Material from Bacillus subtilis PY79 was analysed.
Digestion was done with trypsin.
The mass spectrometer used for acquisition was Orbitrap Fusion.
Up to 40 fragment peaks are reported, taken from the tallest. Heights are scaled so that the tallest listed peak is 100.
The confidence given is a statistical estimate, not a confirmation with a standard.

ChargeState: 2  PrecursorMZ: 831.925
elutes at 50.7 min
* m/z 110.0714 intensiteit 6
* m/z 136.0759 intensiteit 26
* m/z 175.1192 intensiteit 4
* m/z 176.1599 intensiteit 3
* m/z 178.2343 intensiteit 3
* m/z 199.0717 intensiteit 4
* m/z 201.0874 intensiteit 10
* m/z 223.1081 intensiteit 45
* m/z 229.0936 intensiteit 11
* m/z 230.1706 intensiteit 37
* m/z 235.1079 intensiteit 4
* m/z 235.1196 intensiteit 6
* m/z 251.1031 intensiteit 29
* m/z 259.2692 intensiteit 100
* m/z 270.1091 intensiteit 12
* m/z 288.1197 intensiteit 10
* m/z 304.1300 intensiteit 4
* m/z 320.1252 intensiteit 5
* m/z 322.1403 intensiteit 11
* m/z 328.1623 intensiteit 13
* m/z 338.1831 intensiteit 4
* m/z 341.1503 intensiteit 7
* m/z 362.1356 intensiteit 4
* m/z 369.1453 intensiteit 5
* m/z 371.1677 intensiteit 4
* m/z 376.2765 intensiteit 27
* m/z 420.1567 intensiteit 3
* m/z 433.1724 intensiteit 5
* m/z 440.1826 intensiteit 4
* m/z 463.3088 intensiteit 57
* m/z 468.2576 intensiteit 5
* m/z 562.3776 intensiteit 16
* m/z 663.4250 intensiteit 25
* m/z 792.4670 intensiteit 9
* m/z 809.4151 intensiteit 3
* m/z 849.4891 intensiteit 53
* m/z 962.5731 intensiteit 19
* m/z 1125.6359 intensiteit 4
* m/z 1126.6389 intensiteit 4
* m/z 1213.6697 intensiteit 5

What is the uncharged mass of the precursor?
Result 1661.835 Da; calc: (m/z − 1.00728) × 2.

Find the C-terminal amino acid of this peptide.
Lysine [K].

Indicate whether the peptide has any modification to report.
Yes. The peptide carries the following: a TMT 6/10/11-plex tag on K13.

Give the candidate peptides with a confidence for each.
SYAESYLGETVSK(tmt)
Certainty: 99%

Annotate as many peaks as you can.
- y2, 463.3088
- y6, 849.4891
- a2, 223.1081
- cleaved tag, 230.1706
- b2, 251.1031
- y1, 376.2765
- Imm-Y, 136.0759
- y4, 663.4250
- y7, 962.5731
- y3, 562.3776
- internal AES-H2O, 270.1091
- b3, 322.1403
- internal AES, 288.1197
- internal AE, 201.0874
- y5, 792.4670
- b4-H2O, 433.1724
- y8 isotope, 1126.6389
- b3-H2O, 304.1300
- y8, 1125.6359
- internal YA, 235.1079

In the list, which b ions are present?
b2 and b3.

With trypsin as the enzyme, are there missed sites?
No missed cleavages.

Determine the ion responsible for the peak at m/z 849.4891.
mz=849.4891; ion=y6; description=the last 6 residues (GETVSK), charge 1+